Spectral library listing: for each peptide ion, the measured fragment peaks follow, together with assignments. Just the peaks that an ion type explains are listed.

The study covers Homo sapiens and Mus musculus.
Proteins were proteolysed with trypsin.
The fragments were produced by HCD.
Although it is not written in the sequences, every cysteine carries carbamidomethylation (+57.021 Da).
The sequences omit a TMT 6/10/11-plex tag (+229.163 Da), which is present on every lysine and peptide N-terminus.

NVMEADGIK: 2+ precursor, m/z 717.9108
  230.1696: 1000 (tag ion)
  316.2174: 116 (a1)
  344.2123: 498 (b1)
  376.2748: 518 (y1)
  415.2856: 233 (a2)
  443.2807: 332 (b2)
  489.3589: 146 (y2)
  546.3801: 611 (y3)
  574.3209: 198 (b3)
  661.4068: 107 (y4)
  675.3679: 60 (a4)
  703.3630: 234 (b4)
  708.8964: 26 (precursor-H2O^2+)
  709.3942: 96 (precursor-NH3^2+)
  732.4431: 133 (y5)
  774.3993: 90 (b5)
  843.4711: 24 (y6-H2O)
  861.4837: 97 (y6)
  889.4259: 308 (b6)
  946.4475: 133 (b7)
  992.5244: 113 (y7)
  1031.5299: 44 (a8)
  1059.5332: 64 (b8)
  1091.5878: 59 (y8)
Probability: 0.90